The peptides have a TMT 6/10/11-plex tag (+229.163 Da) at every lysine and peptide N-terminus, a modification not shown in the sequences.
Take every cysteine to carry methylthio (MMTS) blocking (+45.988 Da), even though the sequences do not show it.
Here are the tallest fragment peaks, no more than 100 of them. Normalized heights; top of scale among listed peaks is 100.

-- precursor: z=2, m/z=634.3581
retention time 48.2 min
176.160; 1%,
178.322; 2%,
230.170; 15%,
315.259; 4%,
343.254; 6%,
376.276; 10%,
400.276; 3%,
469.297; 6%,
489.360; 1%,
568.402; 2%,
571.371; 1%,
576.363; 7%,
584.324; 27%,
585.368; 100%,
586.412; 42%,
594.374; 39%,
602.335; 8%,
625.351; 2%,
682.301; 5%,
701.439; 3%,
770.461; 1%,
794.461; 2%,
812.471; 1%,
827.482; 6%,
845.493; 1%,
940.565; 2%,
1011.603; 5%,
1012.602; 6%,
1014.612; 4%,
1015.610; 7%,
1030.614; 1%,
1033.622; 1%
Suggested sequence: IGS[Phospho]DPLK
Confidence: 99%
Modifications: phosphorylation on S3; Molecular formula: C48[13C]8H97N10[15N]2O18P; Calculated monoisotopic mass: 1266.6990 Da; Explained intensity: 73%; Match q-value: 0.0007; From protein: Triadin (Trdn, E9Q9K5); Residues: 84-90
Ions assigned: 376.276 y_1 | 489.360 y_2 | 586.412 y_3 | 701.439 y_4 | 343.254 b_1 | 400.276 b_2 | 682.301 b_4 | 568.402 y_3-18 | 770.461 y_5-98 | 827.482 y_6-98 | 469.297 b_3-98 | 584.324 b_4-98 | 794.461 b_6-98 | 315.259 a_1 | 585.368 p-98^2+ | 625.351 p-18^2+ | 230.170 cleaved tag

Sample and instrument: Organism(s): Mus musculus. Sample conditions: strain: C57BL/6J; material: quadriceps muscle; extract: TiO2 phosphopeptide enrichment (acetyl-lysine flow-through); sex: male; mixed groups: young, aged, aged + Corylin, pooled reference. enzyme=trypsin. The instrument in this experiment was Orbitrap Fusion Lumos.